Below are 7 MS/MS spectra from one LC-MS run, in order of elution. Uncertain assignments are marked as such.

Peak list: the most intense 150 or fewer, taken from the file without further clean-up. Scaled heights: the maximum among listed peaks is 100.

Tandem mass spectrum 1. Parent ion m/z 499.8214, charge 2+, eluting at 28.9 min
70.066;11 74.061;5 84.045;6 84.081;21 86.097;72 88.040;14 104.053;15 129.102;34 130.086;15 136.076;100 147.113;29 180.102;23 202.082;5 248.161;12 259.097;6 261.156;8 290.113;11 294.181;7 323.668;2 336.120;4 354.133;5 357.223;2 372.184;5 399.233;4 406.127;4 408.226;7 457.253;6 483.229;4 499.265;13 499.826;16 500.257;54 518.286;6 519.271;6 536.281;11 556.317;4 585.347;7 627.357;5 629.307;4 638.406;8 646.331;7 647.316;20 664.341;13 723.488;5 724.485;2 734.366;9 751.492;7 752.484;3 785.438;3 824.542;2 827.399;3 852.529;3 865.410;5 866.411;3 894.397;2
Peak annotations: 147.11 is y_1, 248.16 is y_2, 751.49 is b_7, 852.53 is b_8, 129.10 is y_1-H2O, 130.09 is y_1-NH3, 723.49 is a_7, 70.07 is imm P, 74.06 is imm T, 84.05 is imm Q-NH3, 84.08 is imm K-NH3, 86.10 is imm L/I
Assignment: KGPLVKQTK
Confidence: tentative
Probable co-eluting peptide: DGYQQNFK [z=2] - 294.18 is y_2, 336.12 is b_3, 408.23 is y_3, 536.28 is y_4, 664.34 is y_5, 827.40 is y_6

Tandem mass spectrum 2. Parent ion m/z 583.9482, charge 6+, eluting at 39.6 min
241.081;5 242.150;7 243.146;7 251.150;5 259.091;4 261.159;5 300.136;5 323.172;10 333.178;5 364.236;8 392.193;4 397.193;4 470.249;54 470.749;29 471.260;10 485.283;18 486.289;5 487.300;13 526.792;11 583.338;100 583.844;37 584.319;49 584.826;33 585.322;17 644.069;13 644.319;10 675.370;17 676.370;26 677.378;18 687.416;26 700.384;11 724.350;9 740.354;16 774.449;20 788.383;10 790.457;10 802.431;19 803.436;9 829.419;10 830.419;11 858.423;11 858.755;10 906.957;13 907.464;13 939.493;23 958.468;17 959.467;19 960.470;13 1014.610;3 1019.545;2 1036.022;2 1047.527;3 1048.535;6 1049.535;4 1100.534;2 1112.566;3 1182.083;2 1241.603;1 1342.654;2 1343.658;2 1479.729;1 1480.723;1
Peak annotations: 487.30 is y_4, 687.42 is y_6, 774.45 is y_7, 1112.57 is y_10, 1241.60 is y_11, 1342.65 is y_12, 1479.73 is y_13, 858.42 is y_15^2, 906.96 is y_16^2, 300.14 is b_3, 397.19 is b_4, 740.35 is b_7, 323.17 is internal-PPQ, 907.46 is y_16^2 iso1, 1343.66 is y_12 iso1, 1480.72 is y_13 iso1
Assignment: MAPPQSQWPNYEEKPHVHTESNHSSIAIQR
Confidence: good
Modifications: none | Elemental formula: C152H228N46O48S | Monoisotopic mass: 3497.6535 Da | Precursor error: -2.3 ppm | Explained intensity: 17% | Cleavages seen: 12 of 29 | Protein match: Afadin (Afdn, Q9QZQ1)
Probable co-eluting peptide: LLHDLQIGEK [z=2] - 333.18 is y_3, 364.24 is b_3, 802.43 is y_7, 939.49 is y_8, 1019.55 is b_9

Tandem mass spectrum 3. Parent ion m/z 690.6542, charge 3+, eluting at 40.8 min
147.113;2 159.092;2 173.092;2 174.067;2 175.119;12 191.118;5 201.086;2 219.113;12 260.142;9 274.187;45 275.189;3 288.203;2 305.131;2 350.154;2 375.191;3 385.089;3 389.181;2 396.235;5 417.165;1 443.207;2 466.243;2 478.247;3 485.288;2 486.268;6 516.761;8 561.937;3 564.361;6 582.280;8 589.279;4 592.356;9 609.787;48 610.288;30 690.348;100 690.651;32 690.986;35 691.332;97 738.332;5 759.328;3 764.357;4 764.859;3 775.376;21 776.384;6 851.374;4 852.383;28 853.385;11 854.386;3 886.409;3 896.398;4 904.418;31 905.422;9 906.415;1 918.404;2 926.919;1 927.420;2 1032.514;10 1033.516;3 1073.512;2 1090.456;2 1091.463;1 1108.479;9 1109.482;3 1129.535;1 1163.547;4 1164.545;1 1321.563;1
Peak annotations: 175.12 is y_1, 375.19 is y_6^2, 609.79 is y_10^2, 764.36 is y_13^2, 201.09 is b_2, 852.38 is b_8, 918.40 is y_8-NH3, 926.92 is y_16-NH3^2, 173.09 is a_2, 690.65 is prec^3, 466.24 is internal-DRPP, 159.09 is imm W, 610.29 is y_10^2 iso1, 690.99 is prec^3 iso1, 764.86 is y_13^2 iso1, 853.39 is b_8 iso1, 854.39 is b_8 iso2, 927.42 is y_16-NH3^2 iso1
Assignment: AEADRPPDPWADRTEMGR
Confidence: good
Modifications: none | Elemental formula: C86H132N28O30S | Monoisotopic mass: 2068.9385 Da | Precursor error: +1.1 ppm | Explained intensity: 32% | Cleavages seen: 5 of 17 | Protein match: Microtubule cross-linking factor 1 (Mtcl1, Q3UHU5)

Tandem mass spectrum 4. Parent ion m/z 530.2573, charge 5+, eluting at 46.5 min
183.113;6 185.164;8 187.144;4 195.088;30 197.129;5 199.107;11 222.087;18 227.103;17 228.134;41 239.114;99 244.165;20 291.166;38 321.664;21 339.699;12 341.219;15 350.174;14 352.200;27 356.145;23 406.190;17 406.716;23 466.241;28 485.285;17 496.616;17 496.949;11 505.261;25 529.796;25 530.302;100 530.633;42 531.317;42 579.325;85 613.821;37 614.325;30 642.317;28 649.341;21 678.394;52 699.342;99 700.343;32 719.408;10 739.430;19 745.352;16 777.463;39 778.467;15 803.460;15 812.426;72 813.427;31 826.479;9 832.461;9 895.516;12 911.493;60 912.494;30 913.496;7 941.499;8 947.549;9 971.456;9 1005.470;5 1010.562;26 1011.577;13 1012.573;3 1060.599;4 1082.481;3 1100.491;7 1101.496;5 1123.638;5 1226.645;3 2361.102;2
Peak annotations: 826.48 is y_7, 941.50 is y_8, 352.20 is y_9^3, 1226.65 is y_11, 613.82 is y_11^2, 649.34 is y_12^2, 745.35 is b_6, 971.46 is b_8, 1100.49 is b_9, 1082.48 is b_9-H2O, 614.33 is y_11^2 iso1, 1101.50 is b_9 iso1
Assignment: MKDLQEPEEYSAGDLDHDLSVKK
Confidence: good
Modifications: none | Elemental formula: C113H179N29O42S | Monoisotopic mass: 2646.2483 Da | Precursor error: +0.7 ppm | Explained intensity: 11% | Cleavages seen: 8 of 22 | Protein match: Protein Shroom2 (Shroom2, A2ALU4)

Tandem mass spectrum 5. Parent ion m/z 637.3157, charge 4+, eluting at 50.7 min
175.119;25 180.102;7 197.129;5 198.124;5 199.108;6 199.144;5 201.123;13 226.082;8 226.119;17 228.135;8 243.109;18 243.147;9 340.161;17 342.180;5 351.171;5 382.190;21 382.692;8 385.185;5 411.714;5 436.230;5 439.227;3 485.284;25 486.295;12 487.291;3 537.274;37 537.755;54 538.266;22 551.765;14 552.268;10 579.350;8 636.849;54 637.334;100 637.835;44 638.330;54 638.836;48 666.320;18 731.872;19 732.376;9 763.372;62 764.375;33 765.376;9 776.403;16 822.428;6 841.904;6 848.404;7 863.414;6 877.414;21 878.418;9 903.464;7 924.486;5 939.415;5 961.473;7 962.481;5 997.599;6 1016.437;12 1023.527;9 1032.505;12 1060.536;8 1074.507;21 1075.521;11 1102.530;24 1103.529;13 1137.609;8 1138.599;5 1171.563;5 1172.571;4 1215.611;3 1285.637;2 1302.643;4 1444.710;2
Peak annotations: 175.12 is y_1, 436.23 is y_3, 537.27 is y_4, 666.32 is y_5, 763.37 is y_6, 382.19 is y_6^2, 877.41 is y_7, 1102.53 is y_9, 551.77 is y_9^2, 1215.61 is y_10, 385.19 is b_4, 1444.71 is b_13, 538.27 is b_10-H2O^2, 340.16 is internal-PQN, 382.69 is y_6^2 iso1, 552.27 is y_9^2 iso1, 764.38 is y_6 iso1, 765.38 is y_6 iso2, 878.42 is y_7 iso1, 1103.53 is y_9 iso1
Assignment: AANQVEETLHTHLPQNPETNFR
Confidence: good
Modifications: none | Elemental formula: C109H168N34O37 | Monoisotopic mass: 2545.2310 Da | Precursor error: +1.1 ppm | Explained intensity: 33% | Cleavages seen: 9 of 21 | Protein match: Zinc finger MYM-type protein 4 (Zmym4, A2A791)

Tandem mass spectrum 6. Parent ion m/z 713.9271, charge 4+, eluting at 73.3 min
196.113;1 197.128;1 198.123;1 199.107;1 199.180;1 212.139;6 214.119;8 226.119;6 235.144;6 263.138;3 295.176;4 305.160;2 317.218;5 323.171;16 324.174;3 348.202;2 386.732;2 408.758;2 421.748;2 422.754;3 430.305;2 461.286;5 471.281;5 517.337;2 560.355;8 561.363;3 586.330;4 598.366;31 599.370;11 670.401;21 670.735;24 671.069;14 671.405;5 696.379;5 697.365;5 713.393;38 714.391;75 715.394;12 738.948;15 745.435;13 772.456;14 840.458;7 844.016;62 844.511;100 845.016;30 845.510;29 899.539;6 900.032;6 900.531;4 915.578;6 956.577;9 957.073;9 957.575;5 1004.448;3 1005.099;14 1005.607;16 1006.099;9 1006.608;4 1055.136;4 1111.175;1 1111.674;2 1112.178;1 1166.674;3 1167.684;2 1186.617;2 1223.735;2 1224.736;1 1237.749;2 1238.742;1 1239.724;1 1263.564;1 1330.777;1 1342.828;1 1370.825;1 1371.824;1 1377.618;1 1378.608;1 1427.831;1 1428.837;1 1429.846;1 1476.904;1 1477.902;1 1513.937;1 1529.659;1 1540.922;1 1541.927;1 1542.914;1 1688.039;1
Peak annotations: 317.22 is y_3, 430.31 is y_4, 517.34 is y_5, 772.46 is y_8, 386.73 is y_8^2, 1223.74 is y_12, 738.95 is y_14^2, 844.02 is y_16^2, 956.58 is y_18^2, 1005.10 is y_19^2, 670.40 is y_19^3, 1111.18 is y_21^2, 214.12 is b_3, 745.44 is b_8, 844.51 is b_9, 422.75 is b_9^2, 471.28 is b_10^2, 1166.67 is b_12, 899.54 is y_17-NH3^2, 197.13 is internal-VP, 198.12 is internal-PQ-CO, 226.12 is internal-PQ, 323.17 is internal-PPQ, 348.20 is internal-PLH, 461.29 is internal-PLHL, 560.36 is internal-PLHLV, 324.17 is internal-PPQ iso1, 561.36 is internal-PLHLV iso1, 670.74 is y_19^3 iso1, 671.07 is y_19^3 iso2, 671.41 is y_19^3 iso3, 845.51 is b_9 iso1, 957.07 is y_18^2 iso1, 957.58 is y_18^2 iso2, 1005.61 is y_19^2 iso1, 1111.67 is y_21^2 iso1, 1112.18 is y_21^2 iso2, 1167.68 is b_12 iso1, 1224.74 is y_12 iso1
Assignment: AAAAPLHLVPPQPLPRPLIQPASSLGLK
Confidence: good
Modifications: none | Elemental formula: C133H222N36O33 | Monoisotopic mass: 2851.6800 Da | Precursor error: -0.2 ppm | Explained intensity: 60% | Cleavages seen: 12 of 27 | Protein match: Transcription termination factor 2 (Ttf2, Q5NC05)

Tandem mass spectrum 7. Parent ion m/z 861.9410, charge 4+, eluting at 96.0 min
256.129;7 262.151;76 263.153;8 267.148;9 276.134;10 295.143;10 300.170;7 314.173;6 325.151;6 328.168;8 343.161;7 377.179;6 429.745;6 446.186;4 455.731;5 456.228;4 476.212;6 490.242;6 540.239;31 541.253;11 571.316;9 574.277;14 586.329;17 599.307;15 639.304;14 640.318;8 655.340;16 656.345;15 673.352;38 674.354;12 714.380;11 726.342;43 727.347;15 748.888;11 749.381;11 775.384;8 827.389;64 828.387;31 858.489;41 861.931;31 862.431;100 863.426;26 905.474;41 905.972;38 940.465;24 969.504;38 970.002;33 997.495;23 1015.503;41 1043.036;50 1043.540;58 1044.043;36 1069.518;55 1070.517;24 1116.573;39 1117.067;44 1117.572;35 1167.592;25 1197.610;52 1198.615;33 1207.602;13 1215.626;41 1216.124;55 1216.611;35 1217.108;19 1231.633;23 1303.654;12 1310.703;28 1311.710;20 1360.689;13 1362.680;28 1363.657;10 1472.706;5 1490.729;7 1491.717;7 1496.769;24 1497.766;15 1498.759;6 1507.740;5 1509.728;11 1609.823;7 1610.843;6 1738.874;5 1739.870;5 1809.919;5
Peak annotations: 262.15 is y_2, 377.18 is y_3, 540.24 is y_4, 639.30 is y_5, 726.34 is y_6, 827.39 is y_7, 940.47 is y_8, 1069.52 is y_9, 1197.61 is y_10, 599.31 is y_10^2, 1310.70 is y_11, 1496.77 is y_12, 748.89 is y_12^2, 1738.87 is y_14, 1809.92 is y_15, 905.47 is y_15^2, 969.50 is y_16^2, 1043.04 is y_17^2, 1116.57 is y_18^2, 1215.63 is y_20^2, 673.35 is b_6, 1015.50 is b_10, 1360.69 is b_13, 1507.74 is b_14, 655.34 is b_6-H2O, 328.17 is b_6-H2O^2, 455.73 is b_9-H2O^2, 997.50 is b_10-H2O, 1490.73 is b_14-NH3, 256.13 is internal-PAS, 267.15 is internal-FF-CO, 276.13 is internal-FQ, 295.14 is internal-FF, 300.17 is internal-LW, 314.17 is internal-AEL, 343.16 is internal-PASS, 446.19 is internal-ESQT, 476.21 is internal-FQAE, 263.15 is y_2 iso1, 674.35 is b_6 iso1, 727.35 is y_6 iso1, 828.39 is y_7 iso1, 905.97 is y_15^2 iso1, 970.00 is y_16^2 iso1, 1043.54 is y_17^2 iso1, 1044.04 is y_17^2 iso2, 1070.52 is y_9 iso1, 1117.07 is y_18^2 iso1, 1117.57 is y_18^2 iso2, 1198.62 is y_10 iso1, 1216.12 is y_20^2 iso1, 1311.71 is y_11 iso1, 1497.77 is y_12 iso1, 1498.76 is y_12 iso2, 1739.87 is y_14 iso1
Assignment: VKESQTPASSPTFFQAELWIKELTSVYDSR
Confidence: firm
Modifications: none | Elemental formula: C156H238N38O50 | Monoisotopic mass: 3443.7249 Da | Precursor error: +2.9 ppm | Explained intensity: 72% | Cleavages seen: 18 of 29 | Protein match: Sentrin-specific protease 1 (Senp1, P59110)

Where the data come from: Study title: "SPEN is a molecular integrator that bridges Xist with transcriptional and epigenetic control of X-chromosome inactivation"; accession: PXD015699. organism=Mus musculus. The study asks how the Xist-binding protein SPEN mediates gene silencing during X-chromosome loss of activity in mouse embryos and embryonic stem cells. Proteomics after GFP-trap pull-down from nuclear extracts was used to identify protein partners of SPEN's SPOC domain. Nuclear extracts from 50 million cells, sonication and Benzonase digestion, overnight GFP-trap magnetic agarose immunoprecipitation, five washes. Sample conditions: material: nuclear extract; extract: GFP-trap immunoprecipitate. The digest was prepared with trypsin. Setup: Q Exactive HF-X, HCD.